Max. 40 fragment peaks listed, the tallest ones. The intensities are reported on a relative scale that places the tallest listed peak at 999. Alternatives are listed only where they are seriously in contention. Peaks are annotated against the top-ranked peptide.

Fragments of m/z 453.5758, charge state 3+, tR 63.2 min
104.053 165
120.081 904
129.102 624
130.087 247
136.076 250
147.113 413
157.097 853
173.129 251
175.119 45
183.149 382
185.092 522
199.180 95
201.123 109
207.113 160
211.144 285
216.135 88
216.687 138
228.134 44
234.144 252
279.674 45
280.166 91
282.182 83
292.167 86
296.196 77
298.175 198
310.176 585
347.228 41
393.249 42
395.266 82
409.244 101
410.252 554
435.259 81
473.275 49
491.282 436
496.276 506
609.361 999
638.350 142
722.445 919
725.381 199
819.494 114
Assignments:
ion	m/z
y1+	147.113
y2+	234.144
y3+	347.228
y5+	491.282
y6+	638.350
y7+	725.381
y1-H2O+	129.102
y1-NH3+	130.087
y2-H2O+	216.135
y5-H2O+	473.275
int. VGA	228.134
imm(M)	104.053
imm(F)	120.081
Candidates:
  FKVGAMSFGSLSK - 0.99
Theoretical neutral mass: 1357.7064 Da
Matched intensity: 32%
Protein: Glutamate synthase large subunit (gltB, A0AAX1K0V6)
Protein positions: 852-864
Protein's organism: Streptococcus mutans
Observed mass: 1357.706 Da
Order not fixed by the main ion series: F1-M6, G9-S10

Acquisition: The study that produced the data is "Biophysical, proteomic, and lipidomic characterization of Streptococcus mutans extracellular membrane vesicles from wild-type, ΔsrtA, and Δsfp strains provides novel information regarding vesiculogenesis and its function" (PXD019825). The material is from Streptococcus mutans serotype C. Experimental condition: material: cytoplasmic membrane; medium: Terleckyj defined medium; genotype: srtA deletion. The proteins had been digested by trypsin. Spectra from Q Exactive HF.